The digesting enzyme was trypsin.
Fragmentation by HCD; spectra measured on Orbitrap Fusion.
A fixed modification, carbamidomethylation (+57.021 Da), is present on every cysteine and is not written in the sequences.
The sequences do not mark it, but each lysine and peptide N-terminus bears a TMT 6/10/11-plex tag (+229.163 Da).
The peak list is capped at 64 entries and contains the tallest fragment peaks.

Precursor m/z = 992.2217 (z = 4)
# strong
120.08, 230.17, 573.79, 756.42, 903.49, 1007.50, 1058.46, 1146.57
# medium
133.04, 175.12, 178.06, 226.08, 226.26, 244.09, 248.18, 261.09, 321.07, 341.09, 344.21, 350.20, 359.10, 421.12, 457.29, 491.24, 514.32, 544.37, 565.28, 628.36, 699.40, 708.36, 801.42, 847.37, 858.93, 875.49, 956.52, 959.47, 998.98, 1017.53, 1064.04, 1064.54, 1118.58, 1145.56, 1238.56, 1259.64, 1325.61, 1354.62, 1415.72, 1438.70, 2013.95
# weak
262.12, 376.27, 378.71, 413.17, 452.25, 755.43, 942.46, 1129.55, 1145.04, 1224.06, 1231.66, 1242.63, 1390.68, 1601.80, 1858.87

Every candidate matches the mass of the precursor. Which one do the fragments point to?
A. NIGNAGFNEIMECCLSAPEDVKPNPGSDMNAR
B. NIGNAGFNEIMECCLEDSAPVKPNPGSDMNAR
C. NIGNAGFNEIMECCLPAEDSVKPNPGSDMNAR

(C)
Compare the matched b and y ions: 21 for A, 21 for B and 24 for C.

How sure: 99%
Assignments:
| m/z | ion |
|---|---|
| 175.12 | y1 |
| 491.24 | y4 |
| 847.37 | y8 |
| 1058.46 | y10 |
| 1415.72 | y11 |
| 708.36 | y11++ |
| 1601.80 | y13 |
| 801.42 | y13++ |
| 858.93 | y14++ |
| 2013.95 | y17 |
| 1007.50 | y17++ |
| 1064.04 | y18++ |
| 1224.06 | y20++ |
| 344.21 | b1 |
| 457.29 | b2 |
| 514.32 | b3 |
| 628.36 | b4 |
| 699.40 | b5 |
| 756.42 | b6 |
| 903.49 | b7 |
| 1017.53 | b8 |
| 1146.57 | b9 |
| 1259.64 | b10 |
| 1390.68 | b11 |
| 998.98 | y17-NH3++ |
| 1129.55 | b9-NH3 |
| 1242.63 | b10-NH3 |
| 875.49 | a7 |
| 1118.58 | a9 |
| 1231.66 | a10 |
| 226.08 | int. NE-H2O |
| 244.09 | int. NE |
| 261.09 | int. ME |
| 262.12 | int. FN |
| 321.07 | int. CC |
| 413.17 | int. PAED |
| 421.12 | int. MEC |
| 544.37 | int. SVK |
| 120.08 | imm. F |
| 133.04 | imm. C(cam) |
| 230.17 | whole tag |
| 1064.54 | y18++ M+1 |